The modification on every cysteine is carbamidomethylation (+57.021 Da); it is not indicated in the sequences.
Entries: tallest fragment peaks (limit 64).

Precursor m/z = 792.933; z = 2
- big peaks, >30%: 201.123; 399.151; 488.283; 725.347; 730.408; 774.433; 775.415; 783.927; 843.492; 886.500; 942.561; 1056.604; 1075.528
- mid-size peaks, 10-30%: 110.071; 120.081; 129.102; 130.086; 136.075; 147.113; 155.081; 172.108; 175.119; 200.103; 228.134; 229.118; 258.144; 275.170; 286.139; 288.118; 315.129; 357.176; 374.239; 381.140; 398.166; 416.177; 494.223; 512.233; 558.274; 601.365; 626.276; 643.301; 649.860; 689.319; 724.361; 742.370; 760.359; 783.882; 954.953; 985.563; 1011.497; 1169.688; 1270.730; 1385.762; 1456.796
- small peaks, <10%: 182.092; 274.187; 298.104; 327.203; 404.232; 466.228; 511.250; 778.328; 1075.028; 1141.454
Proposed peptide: QADTLNVIELNVQK, very high
Modified residues: none
Elemental formula: C68H117N19O24
Matched intensity: 62%
From protein: Syntaxin-11 (STX11, O75558)
Position in protein: 238-251
Protein's organism: Homo sapiens
Neutral mass: 1583.851 Da
Order not shown by the fragments: none
Annotation: 1056.604 y9 | 783.927 parent-H2O++ | 843.492 y7 | 730.408 y6 | 399.151 b4-NH3 | 942.561 y8 | 725.347 b7-NH3 | 488.283 y4 | 1385.762 y12 | 1169.688 y10 | 147.113 y1 | 200.103 b2 | 512.233 b5-NH3 | 1270.730 y11 | 258.144 y2-NH3 | 601.365 y5 | 228.134 internal LN | 275.170 y2 | 626.276 b6-NH3 | 357.176 internal ELN | 130.086 y1-NH3 | 398.166 b4-H2O | 129.102 y1-H2O | 374.239 y3 | 172.108 a2 | 742.370 b7 | 724.361 b7-H2O | 416.177 b4 | 1456.796 y13 | 288.118 internal ADT | 315.129 b3 | 643.301 b6 | 182.092 b2-H2O | 298.104 b3-NH3 | 327.203 internal LNV | 511.250 b5-H2O

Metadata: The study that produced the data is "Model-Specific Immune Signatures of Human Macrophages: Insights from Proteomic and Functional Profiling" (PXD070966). Organism: Homo sapiens. Sample details: material: PBMC-derived macrophages; treatment: IFN-gamma; dose: 10 ng/mL; time: 48 h; medium: RPMI-1640 with 5% human serum and M-CSF. The protease here was trypsin. Measured on Orbitrap Exploris 480 (HCD).